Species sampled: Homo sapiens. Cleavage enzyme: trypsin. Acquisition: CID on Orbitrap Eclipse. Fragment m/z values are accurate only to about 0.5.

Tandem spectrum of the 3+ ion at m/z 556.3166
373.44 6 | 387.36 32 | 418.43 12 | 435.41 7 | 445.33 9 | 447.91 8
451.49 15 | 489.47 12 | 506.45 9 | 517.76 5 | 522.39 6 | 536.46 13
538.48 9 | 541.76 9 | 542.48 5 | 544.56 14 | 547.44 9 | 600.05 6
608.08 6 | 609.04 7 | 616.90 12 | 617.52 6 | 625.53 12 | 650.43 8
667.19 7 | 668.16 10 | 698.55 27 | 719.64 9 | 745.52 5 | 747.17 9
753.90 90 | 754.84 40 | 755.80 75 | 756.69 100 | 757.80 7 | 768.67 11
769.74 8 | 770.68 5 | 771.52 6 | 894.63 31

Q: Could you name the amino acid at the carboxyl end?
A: That is arginine (R).

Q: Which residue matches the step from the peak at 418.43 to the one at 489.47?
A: The separation is 71.04, consistent with alanine (A) at residue mass 71.04.

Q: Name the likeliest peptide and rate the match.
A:
1. (+304.21)-LAAGRPFNTYPR, very strong, 99%

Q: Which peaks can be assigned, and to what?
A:
387.36  b5++
894.63  y7
698.55  b10++
536.46  y4
625.53  y11++
489.47  b2
418.43  b1
747.17  b11++
650.43  y5
447.91  y7++
435.41  y3
617.52  b4
608.08  b9-H2O++
542.48  b3-H2O

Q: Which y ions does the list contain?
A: y3, y4, y5, y7 and y11.

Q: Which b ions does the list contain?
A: b1, b2, b4, b5, b10 and b11.

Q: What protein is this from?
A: Serine/threonine-protein kinase PAK 4 (PAK4, O96013), residues 199 to 210.